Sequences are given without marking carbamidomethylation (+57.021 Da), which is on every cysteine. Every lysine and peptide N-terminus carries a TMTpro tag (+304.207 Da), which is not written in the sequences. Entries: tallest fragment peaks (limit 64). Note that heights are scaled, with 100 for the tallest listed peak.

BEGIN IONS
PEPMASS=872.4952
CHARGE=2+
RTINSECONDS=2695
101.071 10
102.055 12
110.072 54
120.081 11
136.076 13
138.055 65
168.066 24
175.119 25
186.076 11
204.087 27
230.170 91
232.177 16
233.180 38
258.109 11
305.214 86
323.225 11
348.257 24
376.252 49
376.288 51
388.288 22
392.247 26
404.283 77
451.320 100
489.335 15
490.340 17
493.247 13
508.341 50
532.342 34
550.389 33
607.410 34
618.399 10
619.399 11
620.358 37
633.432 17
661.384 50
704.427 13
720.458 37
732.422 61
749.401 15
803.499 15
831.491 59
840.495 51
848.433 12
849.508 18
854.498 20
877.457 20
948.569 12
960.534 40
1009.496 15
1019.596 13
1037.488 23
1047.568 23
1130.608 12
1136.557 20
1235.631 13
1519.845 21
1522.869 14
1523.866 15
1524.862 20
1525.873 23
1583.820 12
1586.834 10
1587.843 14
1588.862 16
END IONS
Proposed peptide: VQEAVESM[Oxidation]VK [0.99]
Modified residues: oxidation on M8; Theoretical neutral mass: 1742.9734 Da; Precursor error: +1.4 ppm; Bonds covered: 9 of 9; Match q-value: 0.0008; Protein match: Protein FAM136A (FAM136A, Q96C01); Protein positions: 9-18; Taxon: Homo sapiens; Measured neutral mass: 1742.976 Da
Peaks accounted for: 101.07 imm(Q) | 102.06 imm(E) | 305.21 intact tag | 376.29 a1 | 404.28 b1 | 451.32 y1 | 532.34 b2 | 550.39 y2 | 661.38 b3 | 704.43 a4 | 720.46 y4-CH4SO | 732.42 b4 | 803.50 a5 | 831.49 b5 | 840.50 parent-CH4SO++ | 948.57 y6-CH4SO | 960.53 b6 | 1047.57 b7 | 1130.61 b8-CH4SO

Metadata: The sample was obtained from Homo sapiens. Time-resolved IMPRINTS-CETSA (thermal shift proteomics) study of PC3 prostate cancer cells treated with 1 mM gemfibrozil, to find proteins whose thermal stability changes over time after treatment. DMSO control and four treatment times (30 min, 2 h, 6 h, 12 h) in three biological replicates were TMT16-multiplexed per heating temperature and fractionated before LC-MS. Experimental condition: strain: PC3; fraction: 7. The sample was digested using trypsin. Spectra were acquired by HCD fragmentation; the instrument was Q Exactive.